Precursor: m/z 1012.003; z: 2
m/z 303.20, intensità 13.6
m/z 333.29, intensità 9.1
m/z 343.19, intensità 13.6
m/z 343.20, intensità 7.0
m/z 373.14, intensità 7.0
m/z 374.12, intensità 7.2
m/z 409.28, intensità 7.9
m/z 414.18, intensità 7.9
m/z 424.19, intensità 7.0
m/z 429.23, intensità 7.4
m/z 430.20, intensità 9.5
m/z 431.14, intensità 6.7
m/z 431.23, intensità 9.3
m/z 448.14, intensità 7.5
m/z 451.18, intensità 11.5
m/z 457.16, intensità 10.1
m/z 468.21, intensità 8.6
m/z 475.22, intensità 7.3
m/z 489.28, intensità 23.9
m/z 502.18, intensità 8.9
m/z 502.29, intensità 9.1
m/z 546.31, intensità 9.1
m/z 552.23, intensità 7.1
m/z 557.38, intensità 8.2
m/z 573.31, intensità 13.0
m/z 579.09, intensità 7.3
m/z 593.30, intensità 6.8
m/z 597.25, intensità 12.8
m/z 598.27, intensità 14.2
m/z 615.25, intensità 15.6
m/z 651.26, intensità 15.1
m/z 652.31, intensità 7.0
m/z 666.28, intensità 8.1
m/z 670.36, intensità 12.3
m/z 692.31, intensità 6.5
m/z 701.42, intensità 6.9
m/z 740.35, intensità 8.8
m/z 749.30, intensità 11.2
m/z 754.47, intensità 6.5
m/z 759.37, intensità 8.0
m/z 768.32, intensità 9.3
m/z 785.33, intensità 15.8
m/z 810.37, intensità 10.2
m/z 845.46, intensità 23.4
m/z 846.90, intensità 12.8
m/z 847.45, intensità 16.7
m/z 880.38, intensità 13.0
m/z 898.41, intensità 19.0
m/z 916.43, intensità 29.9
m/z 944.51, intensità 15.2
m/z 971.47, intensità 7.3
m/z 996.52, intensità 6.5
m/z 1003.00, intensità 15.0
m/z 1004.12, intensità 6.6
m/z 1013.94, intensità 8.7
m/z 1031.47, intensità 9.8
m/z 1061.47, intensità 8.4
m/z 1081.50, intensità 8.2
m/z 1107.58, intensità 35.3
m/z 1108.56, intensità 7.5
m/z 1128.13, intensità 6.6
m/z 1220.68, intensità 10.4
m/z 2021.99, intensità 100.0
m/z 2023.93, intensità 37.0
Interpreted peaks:
| m/z | ion |
|---|---|
| 303.20 | y3 +VGK |
| 489.28 | y4 +W |
| 845.46 | y7 +DQI |
| 944.51 | y8 +V |
| 1107.58 | y9 +Y |
| 1220.68 | y10 +L |
| 615.25 | b6 |
| 916.43 | b9 +STL |
| 468.21 | b5-H2O |
| 597.25 | b6-H2O |
| 785.33 | b8-H2O |
| 898.41 | b9-H2O |
| 1061.47 | b10-H2O |
| 1003.00 | precursor-H2O++ |
Match: EAGLDESTLYVDQIWVGK
Probability correct: 90%
PTMs: none
Calculated monoisotopic mass: 2021.9946 Da
Observed mass: 2021.991 Da
Residues whose order the peaks leave open: E1-E6, S7-T8, D12-I14, V16-K18

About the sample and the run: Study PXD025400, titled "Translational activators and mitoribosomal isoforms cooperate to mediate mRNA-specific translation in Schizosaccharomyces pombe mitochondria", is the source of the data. The sample was obtained from Schizosaccharomyces pombe 927. Sample details: material: mitochondria; extract: anti-cMyc immunoprecipitate. The enzyme used for digestion was trypsin. The instrument used was timsTOF Pro.